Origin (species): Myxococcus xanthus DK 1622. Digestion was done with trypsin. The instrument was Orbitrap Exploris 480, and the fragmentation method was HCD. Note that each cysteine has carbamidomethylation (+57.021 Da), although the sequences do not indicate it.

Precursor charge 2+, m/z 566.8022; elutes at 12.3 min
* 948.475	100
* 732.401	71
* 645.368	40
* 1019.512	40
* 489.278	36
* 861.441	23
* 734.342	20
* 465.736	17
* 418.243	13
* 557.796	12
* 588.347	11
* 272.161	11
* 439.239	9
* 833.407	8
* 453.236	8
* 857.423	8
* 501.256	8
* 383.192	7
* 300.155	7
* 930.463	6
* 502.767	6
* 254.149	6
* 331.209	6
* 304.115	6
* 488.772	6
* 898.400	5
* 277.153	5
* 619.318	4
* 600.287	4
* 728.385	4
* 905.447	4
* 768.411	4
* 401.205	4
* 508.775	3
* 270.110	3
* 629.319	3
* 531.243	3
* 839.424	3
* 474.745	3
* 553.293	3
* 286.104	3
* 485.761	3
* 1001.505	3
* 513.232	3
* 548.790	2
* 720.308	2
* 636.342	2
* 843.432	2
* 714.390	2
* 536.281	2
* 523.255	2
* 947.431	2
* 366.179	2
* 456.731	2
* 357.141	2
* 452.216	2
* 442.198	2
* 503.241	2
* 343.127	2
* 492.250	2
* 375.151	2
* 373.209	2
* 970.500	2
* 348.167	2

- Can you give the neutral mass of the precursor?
  1131.590 Da. Working: subtract the proton mass 1.00728 from the m/z, then multiply by 2.

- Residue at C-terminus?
  Arginine (R)

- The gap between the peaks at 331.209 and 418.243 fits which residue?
  A gap of 87.034 fits serine (S), residue mass 87.032.

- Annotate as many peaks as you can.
  254.15	b3-H2O
272.16	b3
286.10	int. SES-H2O
304.12	int. SES
331.21	y3
373.21	a4
375.15	int. ASES
383.19	b4-H2O
401.21	b4
418.24	y4
465.74	y10-H2O++
474.75	y10++
489.28	y5
501.26	y11-H2O++
557.80	prec-H2O++
588.35	y6
645.37	y7
714.39	y8-H2O
732.40	y8
843.43	y9-H2O
861.44	y9
930.46	y10-H2O
948.48	y10
1001.51	y11-H2O
1019.51	y11

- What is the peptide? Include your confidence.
  IASESGVASGVR (confidence 99%)

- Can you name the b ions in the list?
  b3 and b4.

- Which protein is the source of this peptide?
  Alanine--tRNA ligase (alaS, Q1D084), residues 702 to 713.